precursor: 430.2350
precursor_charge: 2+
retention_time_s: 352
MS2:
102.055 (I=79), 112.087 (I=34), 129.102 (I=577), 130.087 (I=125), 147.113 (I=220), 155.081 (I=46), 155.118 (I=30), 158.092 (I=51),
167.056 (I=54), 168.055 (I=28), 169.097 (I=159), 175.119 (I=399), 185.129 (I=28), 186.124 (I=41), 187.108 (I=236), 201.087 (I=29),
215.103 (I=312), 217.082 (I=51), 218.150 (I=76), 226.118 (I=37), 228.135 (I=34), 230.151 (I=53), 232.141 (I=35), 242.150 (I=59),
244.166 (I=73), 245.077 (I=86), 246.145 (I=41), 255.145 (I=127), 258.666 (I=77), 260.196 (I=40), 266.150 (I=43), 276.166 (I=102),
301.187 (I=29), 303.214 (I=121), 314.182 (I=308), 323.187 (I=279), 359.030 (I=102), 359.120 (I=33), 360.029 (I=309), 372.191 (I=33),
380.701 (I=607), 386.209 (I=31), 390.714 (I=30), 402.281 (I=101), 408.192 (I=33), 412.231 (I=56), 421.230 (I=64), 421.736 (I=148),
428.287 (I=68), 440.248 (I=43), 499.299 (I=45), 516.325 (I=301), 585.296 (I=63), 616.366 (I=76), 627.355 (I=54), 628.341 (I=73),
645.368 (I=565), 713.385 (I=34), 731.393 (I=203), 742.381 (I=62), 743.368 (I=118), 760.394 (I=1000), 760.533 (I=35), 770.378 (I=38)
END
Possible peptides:
- VDENVKR - 99%
Mods: none | Calculated mass: 858.4559 Da | Error: -0.6 ppm | Bond coverage: 6 of 6 | Precursor neutral mass: 858.455 Da
Annotated peaks:
102.06  imm. E
112.09  imm. R-NH3
158.09  y1-NH3
175.12  y1
187.11  a2
215.10  b2
217.08  DE-CO internal
245.08  DE internal
258.67  y4 2+
303.21  y2
314.18  y5-H2O 2+
323.19  y5 2+
359.12  DEN internal
372.19  y6-NH3 2+
380.70  y6 2+
402.28  y3
421.23  p-H2O 2+
499.30  y4-NH3
516.33  y4
627.36  y5-H2O
628.34  y5-NH3
645.37  y5
742.38  y6-H2O
743.37  y6-NH3
760.39  y6

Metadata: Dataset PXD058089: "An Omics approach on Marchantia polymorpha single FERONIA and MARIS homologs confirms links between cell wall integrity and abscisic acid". The sample was sourced from Marchantia polymorpha. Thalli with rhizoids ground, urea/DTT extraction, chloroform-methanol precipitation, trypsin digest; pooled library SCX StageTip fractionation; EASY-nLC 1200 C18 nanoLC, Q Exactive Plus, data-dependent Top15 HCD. Enzyme used for proteolysis: trypsin. Instrument used: Q Exactive Plus. Fragmentation used: HCD.